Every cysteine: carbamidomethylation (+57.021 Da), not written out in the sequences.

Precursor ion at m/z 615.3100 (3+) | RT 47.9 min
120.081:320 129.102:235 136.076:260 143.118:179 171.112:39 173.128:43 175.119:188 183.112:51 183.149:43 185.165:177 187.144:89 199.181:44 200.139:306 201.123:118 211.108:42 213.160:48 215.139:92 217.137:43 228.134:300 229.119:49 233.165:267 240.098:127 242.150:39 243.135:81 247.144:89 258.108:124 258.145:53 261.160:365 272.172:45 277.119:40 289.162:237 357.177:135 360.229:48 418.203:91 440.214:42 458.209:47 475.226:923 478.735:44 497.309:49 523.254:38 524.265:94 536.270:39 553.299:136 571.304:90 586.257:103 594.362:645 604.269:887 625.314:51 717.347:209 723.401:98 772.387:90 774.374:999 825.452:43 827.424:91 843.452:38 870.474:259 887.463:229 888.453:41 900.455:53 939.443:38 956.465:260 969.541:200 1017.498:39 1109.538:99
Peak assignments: {"175.119": "y1 +R", "289.162": "y2 +N", "418.203": "y3 +E", "475.226": "y4 +G", "604.269": "y5 +E", "717.347": "y6 +I", "774.374": "y7 +G", "887.463": "y8 +L", "228.134": "b2 +NL", "357.177": "b3 +E", "571.304": "b5 +TL", "827.424": "b7 +QQ", "956.465": "b8 +E", "586.257": "y5-H2O", "211.108": "b2-NH3", "440.214": "b4-H2O", "553.299": "b5-H2O", "939.443": "b8-NH3", "1109.538": "b10-NH3", "200.139": "a2", "143.118": "int LG-CO", "171.112": "int LG", "187.144": "int TL-CO", "215.139": "int TL", "240.098": "int QE-H2O", "242.150": "int LQ", "243.135": "int LE", "258.108": "int QE"}
Possible peptides: {"NLETLQQELGIEGENR via the M+1 peak": "strong"}
Modifications: none | Formula: C76H127N23O30 | Theoretical neutral mass: 1841.9119 Da | Backbone bonds with an ion: 12 of 15 | Measured neutral mass: 1842.908 Da (M+1 peak)

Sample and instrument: Source organism: Homo sapiens. Proteolysis: trypsin. Acquired with HCD fragmentation.